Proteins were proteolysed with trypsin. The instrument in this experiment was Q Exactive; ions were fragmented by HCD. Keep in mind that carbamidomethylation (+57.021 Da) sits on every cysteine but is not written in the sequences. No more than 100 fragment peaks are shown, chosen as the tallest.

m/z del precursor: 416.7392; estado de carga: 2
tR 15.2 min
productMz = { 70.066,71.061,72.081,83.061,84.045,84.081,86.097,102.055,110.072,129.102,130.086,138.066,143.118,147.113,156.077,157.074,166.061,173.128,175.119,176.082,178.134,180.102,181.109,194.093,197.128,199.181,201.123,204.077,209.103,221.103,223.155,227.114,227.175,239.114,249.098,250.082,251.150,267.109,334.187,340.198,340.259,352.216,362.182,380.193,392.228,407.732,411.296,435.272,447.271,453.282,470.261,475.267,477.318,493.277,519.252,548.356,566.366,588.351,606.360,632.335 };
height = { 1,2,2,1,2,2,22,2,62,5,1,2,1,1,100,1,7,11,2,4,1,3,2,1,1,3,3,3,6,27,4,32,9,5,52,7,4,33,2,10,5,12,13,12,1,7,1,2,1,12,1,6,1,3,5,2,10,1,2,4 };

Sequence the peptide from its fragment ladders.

Precursor m/z 416.7392 at 2+ works out to 831.464 Da neutral mass.

The y series is read from the C-terminus and starts from water plus a proton (19.018):
y1 156.077: +137.059 = H
y2 227.114: +71.037 = A
y3 340.198: +113.084 = L/I
y4 453.282: +113.084 = L/I
y5 566.366: +113.084 = L/I
Last y -> MH+ (whole peptide): 266.11 = a gap that could be E + H

We read the b series from the N-terminus, starting from a proton (1.007):
b2 267.109: +266.102 = a gap that could be E + H
b3 380.193: +113.084 = L/I
b4 493.277: +113.084 = L/I
b5 606.360: +113.083 = L/I
Spacing between the final b ion and MH+ minus water: 208.10 = a gap that could be A + H

Reading, N- to C-terminus: <266.102>LLLAH (unresolved stretches are given as masses). I and L are not distinguished.

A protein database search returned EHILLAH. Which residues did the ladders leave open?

Gap 266.102 -> EH (266.102)
Peptide mass: 831.460 Da (calculated).

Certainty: 99%
Annotation:
- E-H2O immonium, 84.045
- L/I immonium, 86.097
- a(1), 102.055
- H immonium, 110.072
- y(1)-H2O, 138.066
- y(1), 156.077
- internal-IL-CO, 199.181
- y(2)-H2O, 209.103
- internal-HI-CO, 223.155
- y(2), 227.114
- internal-IL, 227.175
- a(2), 239.114
- b(2)-H2O, 249.098
- internal-HI, 251.150
- b(2), 267.109
- y(3), 340.198
- internal-ILL, 340.259
- y(6)++, 352.216
- b(3)-H2O, 362.182
- b(3), 380.193
- prec-H2O++, 407.732
- internal-ILLA, 411.296
- y(4)-H2O, 435.272
- y(4), 453.282
- b(4)-H2O, 475.267
- internal-HILL, 477.318
- b(4), 493.277
- y(5), 566.366
- b(5)-H2O, 588.351
- b(5), 606.360